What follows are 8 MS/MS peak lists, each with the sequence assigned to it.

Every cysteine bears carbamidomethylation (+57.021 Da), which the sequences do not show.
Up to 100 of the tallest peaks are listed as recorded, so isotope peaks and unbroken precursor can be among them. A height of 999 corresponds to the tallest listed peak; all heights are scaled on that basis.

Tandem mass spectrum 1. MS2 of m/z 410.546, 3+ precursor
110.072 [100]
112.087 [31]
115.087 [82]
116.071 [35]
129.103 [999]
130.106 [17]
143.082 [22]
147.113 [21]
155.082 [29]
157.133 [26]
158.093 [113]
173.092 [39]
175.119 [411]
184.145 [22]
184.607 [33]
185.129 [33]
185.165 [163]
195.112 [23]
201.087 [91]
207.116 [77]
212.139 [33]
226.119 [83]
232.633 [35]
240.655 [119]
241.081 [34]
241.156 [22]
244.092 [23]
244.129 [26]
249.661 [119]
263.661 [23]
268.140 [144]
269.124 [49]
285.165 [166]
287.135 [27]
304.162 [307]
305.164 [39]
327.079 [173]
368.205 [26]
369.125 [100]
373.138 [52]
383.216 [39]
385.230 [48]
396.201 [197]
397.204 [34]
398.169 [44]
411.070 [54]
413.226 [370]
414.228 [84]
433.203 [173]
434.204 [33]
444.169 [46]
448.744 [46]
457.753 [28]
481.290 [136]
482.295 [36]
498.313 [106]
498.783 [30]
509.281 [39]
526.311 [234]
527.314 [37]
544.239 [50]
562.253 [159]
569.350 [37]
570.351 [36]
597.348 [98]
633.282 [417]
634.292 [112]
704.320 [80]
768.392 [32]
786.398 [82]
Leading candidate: QRQLAAEEER
Probability correct: 0.99
Alternative assignments: nothing close
Mods: none | Elemental formula: C49H84N18O19 | Explained intensity: 56% | Bond coverage: 8 of 9 | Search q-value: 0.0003 | Protein: Plectin (PLEC, Q15149) | Observed mass: 1228.616 Da | Order not fixed by the main ion series: Q1-R2
Interpreted peaks: 175.119 y(1) +R, 304.162 y(2) +E, 433.203 y(3) +E, 562.253 y(4) +E, 633.282 y(5) +A, 704.320 y(6) +A, 285.165 b(2) +QR, 413.226 b(3) +Q, 207.116 b(3)^2, 526.311 b(4) +L, 263.661 b(4)^2, 597.348 b(5) +A, 158.093 y(1)-17, 287.135 y(2)-17, 544.239 y(4)-18, 268.140 b(2)-17, 396.201 b(3)-17, 509.281 b(4)-17, 385.230 a(3), 498.313 a(4), 569.350 a(5), 115.087 int. AA-28, 143.082 int. AA, 157.133 int. LA-28, 173.092 int. AE-28, 185.129 int. LA, 201.087 int. AE, 112.087 Imm-R-17, 305.164 y(2) 13C, 397.204 b(3)-17 13C, 414.228 b(3) 13C, 434.204 y(3) 13C, 527.314 b(4) 13C

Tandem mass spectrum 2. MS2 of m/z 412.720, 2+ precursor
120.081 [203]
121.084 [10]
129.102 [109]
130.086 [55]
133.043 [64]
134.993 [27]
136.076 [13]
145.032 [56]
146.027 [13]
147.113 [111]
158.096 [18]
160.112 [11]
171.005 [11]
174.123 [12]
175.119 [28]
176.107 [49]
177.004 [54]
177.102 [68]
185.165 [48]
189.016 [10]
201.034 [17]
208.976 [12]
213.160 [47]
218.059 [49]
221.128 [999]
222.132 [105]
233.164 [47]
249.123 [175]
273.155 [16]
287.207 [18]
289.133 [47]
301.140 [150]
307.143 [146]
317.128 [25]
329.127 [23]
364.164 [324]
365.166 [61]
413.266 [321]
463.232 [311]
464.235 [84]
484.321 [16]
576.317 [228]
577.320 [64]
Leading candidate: TFIVGCK
Probability correct: 0.99
Alternative assignments: nothing close
Mods: only the fixed ones | Elemental formula: C37H61N9O10S | Explained intensity: 77% | Bond coverage: 5 of 6 | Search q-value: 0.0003 | Protein: WD repeat-containing protein 75 (WDR75, Q8IWA0) | Observed mass: 823.425 Da | Order not fixed by the main ion series: T1-F2
Interpreted peaks: 147.113 y(1) +K, 307.143 y(2) +C, 364.164 y(3) +G, 463.232 y(4) +V, 576.317 y(5) +I, 249.123 b(2) +TF, 129.102 y(1)-18, 130.086 y(1)-17, 289.133 y(2)-18, 221.128 a(2), 185.165 int. IV-28, 213.160 int. IV, 218.059 int. GC, 317.128 int. VGC, 120.081 Imm-F, 133.043 Imm-C(cam), 121.084 Imm-F 13C, 222.132 a(2) 13C, 365.166 y(3) 13C, 464.235 y(4) 13C, 577.320 y(5) 13C

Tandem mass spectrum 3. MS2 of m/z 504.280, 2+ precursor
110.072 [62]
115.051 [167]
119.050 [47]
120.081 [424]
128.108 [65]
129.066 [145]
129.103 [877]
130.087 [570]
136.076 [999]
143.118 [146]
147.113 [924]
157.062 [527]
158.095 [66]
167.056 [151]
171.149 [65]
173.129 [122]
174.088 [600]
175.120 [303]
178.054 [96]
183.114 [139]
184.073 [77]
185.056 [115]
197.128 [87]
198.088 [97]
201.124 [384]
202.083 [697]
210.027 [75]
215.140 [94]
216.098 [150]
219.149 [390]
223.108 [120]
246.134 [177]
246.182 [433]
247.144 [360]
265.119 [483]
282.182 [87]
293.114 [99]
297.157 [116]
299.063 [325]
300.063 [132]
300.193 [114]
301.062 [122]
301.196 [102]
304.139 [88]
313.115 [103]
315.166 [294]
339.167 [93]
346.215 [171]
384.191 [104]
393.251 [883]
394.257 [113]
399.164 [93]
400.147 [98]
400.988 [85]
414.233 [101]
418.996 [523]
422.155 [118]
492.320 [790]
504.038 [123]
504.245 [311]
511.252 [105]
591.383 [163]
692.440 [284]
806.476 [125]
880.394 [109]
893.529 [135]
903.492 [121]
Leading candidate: NSNTVVFVK
Probability correct: 0.99
Alternative assignments: nothing close
Mods: none | Elemental formula: C45H74N12O14 | Explained intensity: 59% | Bond coverage: 7 of 8 | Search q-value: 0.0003 | Protein: TOX high mobility group box family member 4 (TOX4, O94842) | Observed mass: 1006.545 Da | Order not fixed by the main ion series: N1-S2
Interpreted peaks: 147.113 y(1) +K, 246.182 y(2) +V, 393.251 y(3) +F, 492.320 y(4) +V, 591.383 y(5) +V, 692.440 y(6) +T, 806.476 y(7) +N, 202.083 b(2) +NS, 129.103 y(1)-18, 130.087 y(1)-17, 184.073 b(2)-18, 185.056 b(2)-17, 399.164 b(4)-18, 400.147 b(4)-17, 174.088 a(2), 173.129 int. TV-28, 183.114 int. TV-18, 198.088 int. NT-18, 201.124 int. TV, 216.098 int. NT, 219.149 int. VF-28, 247.144 int. VF, 282.182 int. TVV-18, 297.157 int. NTV-18, 300.193 int. TVV, 315.166 int. NTV, 346.215 int. VVF, 414.233 int. NTVV, 120.081 Imm-F, 394.257 y(3) 13C

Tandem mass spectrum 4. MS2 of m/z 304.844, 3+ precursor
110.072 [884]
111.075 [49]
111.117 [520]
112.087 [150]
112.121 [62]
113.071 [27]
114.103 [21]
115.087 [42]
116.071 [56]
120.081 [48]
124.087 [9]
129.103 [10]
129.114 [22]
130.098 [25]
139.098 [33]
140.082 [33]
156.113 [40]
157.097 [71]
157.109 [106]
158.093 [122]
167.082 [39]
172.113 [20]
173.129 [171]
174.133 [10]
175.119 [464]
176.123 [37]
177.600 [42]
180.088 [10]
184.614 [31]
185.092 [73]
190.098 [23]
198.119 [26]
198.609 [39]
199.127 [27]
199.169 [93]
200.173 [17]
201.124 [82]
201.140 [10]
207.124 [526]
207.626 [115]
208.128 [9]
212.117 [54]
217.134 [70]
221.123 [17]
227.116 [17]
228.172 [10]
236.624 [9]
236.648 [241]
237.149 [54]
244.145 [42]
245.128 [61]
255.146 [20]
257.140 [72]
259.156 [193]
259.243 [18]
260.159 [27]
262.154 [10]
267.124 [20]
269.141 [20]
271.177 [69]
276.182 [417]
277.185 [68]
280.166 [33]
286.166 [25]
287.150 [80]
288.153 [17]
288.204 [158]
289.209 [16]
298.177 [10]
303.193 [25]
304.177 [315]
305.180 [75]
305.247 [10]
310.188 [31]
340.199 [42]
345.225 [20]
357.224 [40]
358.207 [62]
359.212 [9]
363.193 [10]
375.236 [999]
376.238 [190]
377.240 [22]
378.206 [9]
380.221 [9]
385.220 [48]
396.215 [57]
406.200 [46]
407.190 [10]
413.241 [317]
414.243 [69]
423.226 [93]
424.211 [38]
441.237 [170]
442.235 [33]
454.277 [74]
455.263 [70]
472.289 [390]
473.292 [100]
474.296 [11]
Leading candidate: RFHPSLR
Probability correct: 0.98
Alternative assignments: nothing close
Mods: none | Elemental formula: C41H65N15O9 | Explained intensity: 66% | Bond coverage: 4 of 6 | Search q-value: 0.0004 | Protein: 28S rRNA (cytosine(4447)-C(5))-methyltransferase (NOP2, P46087) | Observed mass: 911.510 Da | Order not fixed by the main ion series: R1-H3
Interpreted peaks: 175.119 y(1) +R, 288.204 y(2) +L, 375.236 y(3) +S, 472.289 y(4) +P, 236.648 y(4)^2, 441.237 b(3) +RFH, 221.123 b(3)^2, 157.109 y(1)-18, 158.093 y(1)-17, 271.177 y(2)-17, 357.224 y(3)-18, 358.207 y(3)-17, 454.277 y(4)-18, 455.263 y(4)-17, 286.166 b(2)-18, 287.150 b(2)-17, 423.226 b(3)-18, 424.211 b(3)-17, 212.117 b(3)-18^2, 129.114 a(1), 276.182 a(2), 413.241 a(3), 157.097 int. PS-28, 167.082 int. PS-18, 173.129 int. SL-28, 185.092 int. PS, 201.124 int. SL, 280.166 int. PSL-18, 298.177 int. PSL, 110.072 Imm-H, 112.087 Imm-R-17, 120.081 Imm-F, 111.075 Imm-H 13C, 174.133 int. SL-28 13C, 176.123 y(1) 13C, 237.149 y(4)^2 13C, 277.185 a(2) 13C, 288.153 b(2)-17 13C, 289.209 y(2) 13C, 359.212 y(3)-17 13C, 376.238 y(3) 13C, 377.240 y(3) 13C2, 414.243 a(3) 13C, 473.292 y(4) 13C, 474.296 y(4) 13C2

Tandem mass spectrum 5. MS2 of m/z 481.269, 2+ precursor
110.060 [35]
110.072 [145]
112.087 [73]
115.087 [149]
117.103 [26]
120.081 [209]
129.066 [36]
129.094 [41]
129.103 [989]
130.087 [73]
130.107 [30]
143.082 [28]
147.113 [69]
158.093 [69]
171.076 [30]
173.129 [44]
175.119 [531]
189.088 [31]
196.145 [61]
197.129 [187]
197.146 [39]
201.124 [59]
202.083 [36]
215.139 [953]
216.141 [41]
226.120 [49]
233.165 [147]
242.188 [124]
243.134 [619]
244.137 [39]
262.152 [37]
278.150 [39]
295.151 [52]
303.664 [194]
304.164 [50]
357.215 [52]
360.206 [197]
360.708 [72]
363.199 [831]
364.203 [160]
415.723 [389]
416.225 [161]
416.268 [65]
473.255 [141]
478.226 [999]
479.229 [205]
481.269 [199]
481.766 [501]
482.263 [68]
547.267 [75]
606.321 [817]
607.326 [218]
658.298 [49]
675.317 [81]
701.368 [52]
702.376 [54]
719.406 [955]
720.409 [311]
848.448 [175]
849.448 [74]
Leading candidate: LELKDTSR
Probability correct: 0.99
Alternative assignments: nothing close
Mods: none | Elemental formula: C40H72N12O15 | Explained intensity: 71% | Bond coverage: 7 of 7 | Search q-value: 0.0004 | Protein: Anillin (ANLN, Q9NQW6) | Observed mass: 960.523 Da | Order not fixed by the main ion series: none
Interpreted peaks: 175.119 y(1) +R, 262.152 y(2) +S, 363.199 y(3) +T, 478.226 y(4) +D, 606.321 y(5) +K, 303.664 y(5)^2, 719.406 y(6) +L, 360.206 y(6)^2, 848.448 y(7) +E, 243.134 b(2) +LE, 158.093 y(1)-17, 295.151 y(5)-17^2, 702.376 y(6)-17, 415.723 y(7)-18^2, 215.139 a(2), 481.269 p^2, 171.076 int. TS-18, 189.088 int. TS, 242.188 int. LK, 357.215 int. LKD, 112.087 Imm-R-17, 216.141 a(2) 13C, 244.137 b(2) 13C, 304.164 y(5)^2 13C, 360.708 y(6)^2 13C, 364.203 y(3) 13C, 416.225 y(7)-18^2 13C, 479.229 y(4) 13C, 607.326 y(5) 13C, 720.409 y(6) 13C, 849.448 y(7) 13C

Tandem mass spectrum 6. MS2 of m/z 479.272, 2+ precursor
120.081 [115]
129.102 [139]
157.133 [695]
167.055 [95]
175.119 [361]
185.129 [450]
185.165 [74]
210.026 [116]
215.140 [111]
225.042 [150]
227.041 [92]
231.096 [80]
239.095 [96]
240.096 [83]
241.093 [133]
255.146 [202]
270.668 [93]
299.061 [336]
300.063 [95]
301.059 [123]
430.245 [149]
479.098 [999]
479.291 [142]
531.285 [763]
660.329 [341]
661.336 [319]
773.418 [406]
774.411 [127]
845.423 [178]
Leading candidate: ALLETASPR
Probability correct: 0.99
Alternative assignments: nothing close
Mods: none | Elemental formula: C41H72N12O14 | Explained intensity: 49% | Bond coverage: 5 of 8 | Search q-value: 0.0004 | Protein: Centromere protein T (CENPT, Q96BT3) | Observed mass: 956.529 Da | Order not fixed by the main ion series: A1-L2, A6-P8
Interpreted peaks: 175.119 y(1) +R, 430.245 y(4) +ASP, 531.285 y(5) +T, 660.329 y(6) +E, 773.418 y(7) +L, 185.129 b(2) +AL, 255.146 y(2)-17, 157.133 a(2), 231.096 int. ET

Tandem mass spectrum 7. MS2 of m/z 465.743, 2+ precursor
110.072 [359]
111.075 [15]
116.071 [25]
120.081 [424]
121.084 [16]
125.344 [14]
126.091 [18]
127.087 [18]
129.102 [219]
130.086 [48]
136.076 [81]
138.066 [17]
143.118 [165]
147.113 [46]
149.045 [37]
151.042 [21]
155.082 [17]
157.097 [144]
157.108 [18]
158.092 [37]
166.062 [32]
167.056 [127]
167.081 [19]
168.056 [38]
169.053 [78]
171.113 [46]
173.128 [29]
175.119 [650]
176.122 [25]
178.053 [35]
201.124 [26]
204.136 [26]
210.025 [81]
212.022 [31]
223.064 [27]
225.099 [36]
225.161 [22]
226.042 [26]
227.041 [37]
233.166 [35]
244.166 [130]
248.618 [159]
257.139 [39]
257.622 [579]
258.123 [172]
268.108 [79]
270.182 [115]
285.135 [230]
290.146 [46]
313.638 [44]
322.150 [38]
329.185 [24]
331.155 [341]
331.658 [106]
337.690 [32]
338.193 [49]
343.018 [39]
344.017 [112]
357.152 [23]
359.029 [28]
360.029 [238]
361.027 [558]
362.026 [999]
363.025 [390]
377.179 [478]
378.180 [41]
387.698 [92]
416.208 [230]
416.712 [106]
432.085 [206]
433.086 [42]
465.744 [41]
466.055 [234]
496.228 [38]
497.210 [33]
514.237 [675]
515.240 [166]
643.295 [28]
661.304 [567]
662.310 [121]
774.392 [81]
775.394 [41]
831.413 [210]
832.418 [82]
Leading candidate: VGLFHSDR
Probability correct: 0.99
Alternative assignments: nothing close
Mods: none | Elemental formula: C41H63N13O12 | Explained intensity: 62% | Bond coverage: 7 of 7 | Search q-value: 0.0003 | Protein: Polyhomeotic-like protein 2 (PHC2, Q8IXK0) | Observed mass: 929.471 Da | Order not fixed by the main ion series: none
Interpreted peaks: 175.119 y(1) +R, 290.146 y(2) +D, 377.179 y(3) +S, 514.237 y(4) +H, 257.622 y(4)^2, 661.304 y(5) +F, 331.155 y(5)^2, 774.392 y(6) +L, 387.698 y(6)^2, 831.413 y(7) +G, 416.208 y(7)^2, 157.097 b(2) +VG, 270.182 b(3) +L, 157.108 y(1)-18, 158.092 y(1)-17, 496.228 y(4)-18, 497.210 y(4)-17, 248.618 y(4)-18^2, 643.295 y(5)-18, 322.150 y(5)-18^2, 129.102 a(2), 465.744 p^2, 143.118 int. GL-28, 171.113 int. GL, 225.099 int. HS, 257.139 int. FH-28, 285.135 int. FH, 110.072 Imm-H, 120.081 Imm-F, 111.075 Imm-H 13C, 121.084 Imm-F 13C, 176.122 y(1) 13C, 258.123 y(4)^2 13C, 331.658 y(5)^2 13C, 378.180 y(3) 13C, 416.712 y(7)^2 13C, 515.240 y(4) 13C, 662.310 y(5) 13C, 775.394 y(6) 13C, 832.418 y(7) 13C

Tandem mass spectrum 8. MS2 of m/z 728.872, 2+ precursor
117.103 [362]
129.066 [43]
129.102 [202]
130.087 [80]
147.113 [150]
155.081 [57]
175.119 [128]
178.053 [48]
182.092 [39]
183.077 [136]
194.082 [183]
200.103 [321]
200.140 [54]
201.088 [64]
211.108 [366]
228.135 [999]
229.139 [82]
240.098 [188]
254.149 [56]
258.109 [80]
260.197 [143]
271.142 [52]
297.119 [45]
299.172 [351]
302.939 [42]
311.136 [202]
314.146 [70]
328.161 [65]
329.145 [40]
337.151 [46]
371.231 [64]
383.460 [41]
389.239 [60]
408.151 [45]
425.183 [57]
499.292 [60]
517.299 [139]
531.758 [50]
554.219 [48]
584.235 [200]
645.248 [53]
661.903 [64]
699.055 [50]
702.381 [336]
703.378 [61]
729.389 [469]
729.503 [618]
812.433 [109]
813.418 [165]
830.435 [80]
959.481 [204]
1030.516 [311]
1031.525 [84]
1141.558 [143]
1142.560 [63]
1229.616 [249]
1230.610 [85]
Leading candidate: VQAQAEQGQQELK
Probability correct: 0.99
Alternative assignments: nothing close
Mods: none | Elemental formula: C60H101N19O23 | Explained intensity: 68% | Bond coverage: 10 of 12 | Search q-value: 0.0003 | Protein: Kinesin-like protein KIFC1 (KIFC1, Q9BW19) | Observed mass: 1455.729 Da | Order not fixed by the main ion series: V1-Q2, G8-Q9
Interpreted peaks: 147.113 y(1) +K, 260.197 y(2) +L, 389.239 y(3) +E, 517.299 y(4) +Q, 702.381 y(6) +GQ, 830.435 y(7) +Q, 959.481 y(8) +E, 1030.516 y(9) +A, 1229.616 y(11) +AQ, 228.135 b(2) +VQ, 299.172 b(3) +A, 129.102 y(1)-18, 130.087 y(1)-17, 371.231 y(3)-18, 499.292 y(4)-18, 812.433 y(7)-18, 813.418 y(7)-17, 1141.558 y(10)-17, 211.108 b(2)-17, 200.140 a(2), 183.077 int. AE-18, 200.103 int. QA, 201.088 int. AE, 240.098 int. EQ-18, 258.109 int. EQ, 271.142 int. AQA, 311.136 int. QAE-18, 314.146 int. QGQ, 328.161 int. QAQ, 329.145 int. QAE, 229.139 b(2) 13C, 703.378 y(6) 13C, 1031.525 y(9) 13C, 1142.560 y(10)-17 13C, 1230.610 y(11) 13C

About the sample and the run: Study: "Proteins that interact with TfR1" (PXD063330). Origin (species): Homo sapiens. Recorded for this sample: material: cell lysate immunoprecipitate; genotype: stable Flag-TfR1 expression; treatment: anti-Flag pull-down (bait Flag-TfR1); extract: anti-Flag immunoprecipitation, gel-excised tryptic digest. enzyme=trypsin. Recorded with HCD fragmentation (instrument: Q Exactive).